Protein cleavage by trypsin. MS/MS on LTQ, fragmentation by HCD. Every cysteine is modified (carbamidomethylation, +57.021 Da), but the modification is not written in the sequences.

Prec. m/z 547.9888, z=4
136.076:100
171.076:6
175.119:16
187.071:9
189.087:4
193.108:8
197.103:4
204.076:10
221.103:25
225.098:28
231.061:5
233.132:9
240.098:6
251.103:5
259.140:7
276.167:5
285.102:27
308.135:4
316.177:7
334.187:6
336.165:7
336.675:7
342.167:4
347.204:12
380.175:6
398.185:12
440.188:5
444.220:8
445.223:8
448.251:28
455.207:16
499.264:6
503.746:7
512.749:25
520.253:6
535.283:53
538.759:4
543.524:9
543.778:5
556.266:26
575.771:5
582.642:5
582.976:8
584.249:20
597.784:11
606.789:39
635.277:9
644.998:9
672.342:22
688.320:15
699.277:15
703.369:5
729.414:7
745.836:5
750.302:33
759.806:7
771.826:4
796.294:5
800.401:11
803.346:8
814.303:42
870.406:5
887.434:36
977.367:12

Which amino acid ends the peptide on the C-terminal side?
R, arginine.

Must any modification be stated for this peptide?
Yes, this peptide carries oxidation on M2.

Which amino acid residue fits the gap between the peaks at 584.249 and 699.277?
The two peaks differ by 115.028; this matches aspartate (D), residue mass 115.027.

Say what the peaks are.
136.076 immonium Y | 171.076 int TS-H2O | 175.119 y1 | 187.071 int GE | 189.087 int TS | 197.103 int SH-CO | 221.103 b2-CH4SO | 225.098 int SH | 231.061 int DD | 259.140 y2-NH3 | 276.167 y2 | 285.102 b2 | 334.187 b3-CH4SO | 336.675 y6^2 | 342.167 y9^3 | 347.204 y3 | 380.175 b3-H2O | 398.185 b3 | 440.188 int SHSQ | 444.220 y8^2 | 448.251 y4 | 455.207 b4 | 503.746 y9-H2O^2 | 512.749 y9^2 | 520.253 b5-CH4SO | 535.283 y5 | 556.266 y10^2 | 584.249 b5 | 597.784 y11-H2O^2 | 606.789 y11^2 | 635.277 b6-CH4SO | 672.342 y6 | 688.320 y12^2 | 699.277 b6 | 745.836 y13^2 | 750.302 b13-H2O^2 | 796.294 b7-H2O | 800.401 y7 | 803.346 y14^2 | 814.303 b7 | 870.406 y8-NH3 | 887.434 y8 | 977.367 b8

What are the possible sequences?
  HM[+15.9949]LGEDDYTSHSQHSTATR (prob. 99%)

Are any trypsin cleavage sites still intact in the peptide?
The peptide contains none.

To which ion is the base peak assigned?
m/z 136.076 is labelled immonium Y, which refers to the immonium ion of tyrosine.

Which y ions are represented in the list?
y1, y2, y3, y4, y5, y6, y7, y8, y9, y10, y11, y12, y13 and y14.